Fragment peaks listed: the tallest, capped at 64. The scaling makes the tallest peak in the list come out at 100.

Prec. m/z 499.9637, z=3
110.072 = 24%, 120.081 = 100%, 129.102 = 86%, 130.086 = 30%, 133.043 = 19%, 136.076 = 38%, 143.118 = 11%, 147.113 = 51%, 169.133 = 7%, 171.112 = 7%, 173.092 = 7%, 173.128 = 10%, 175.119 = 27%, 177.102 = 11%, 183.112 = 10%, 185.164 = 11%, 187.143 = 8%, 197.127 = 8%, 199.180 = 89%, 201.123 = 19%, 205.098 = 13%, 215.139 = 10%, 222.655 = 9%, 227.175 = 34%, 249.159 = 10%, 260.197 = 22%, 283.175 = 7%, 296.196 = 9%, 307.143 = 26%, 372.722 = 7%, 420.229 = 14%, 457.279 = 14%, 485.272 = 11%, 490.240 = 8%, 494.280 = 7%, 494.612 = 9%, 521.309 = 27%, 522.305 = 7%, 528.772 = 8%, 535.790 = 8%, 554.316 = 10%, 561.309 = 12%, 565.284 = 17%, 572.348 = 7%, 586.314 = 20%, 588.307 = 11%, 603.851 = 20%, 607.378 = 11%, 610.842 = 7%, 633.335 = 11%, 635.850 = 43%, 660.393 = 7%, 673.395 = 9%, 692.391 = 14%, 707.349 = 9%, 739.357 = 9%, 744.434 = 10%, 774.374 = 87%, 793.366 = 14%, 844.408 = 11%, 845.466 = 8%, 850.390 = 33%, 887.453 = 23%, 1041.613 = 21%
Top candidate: KAGTVPVTHFTVIK
Certainty: 0.90
Theoretical neutral mass: 1496.8715 Da | Precursor mass error: -1.5 ppm | Explained intensity: 36% | Observed mass: 1496.869 Da | Order not fixed by the main ion series: K1-V5, P6-T8, F10-V12
Peak assignments: 110.07 = imm. H, 120.08 = b3-H2O^2, 129.10 = y1-H2O, 130.09 = y1-NH3, 147.11 = y1, 183.11 = b2-NH3, 260.20 = y2, 296.20 = internal VPV, 372.72 = y6^2, 457.28 = b5, 494.28 = p-NH3^3, 494.61 = p-NH3^3 M+1, 521.31 = y9^2, 561.31 = b11-H2O^2, 607.38 = y5, 610.84 = b12-H2O^2, 744.43 = y6, 1041.61 = y9

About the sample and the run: Proteolytic enzyme: trypsin.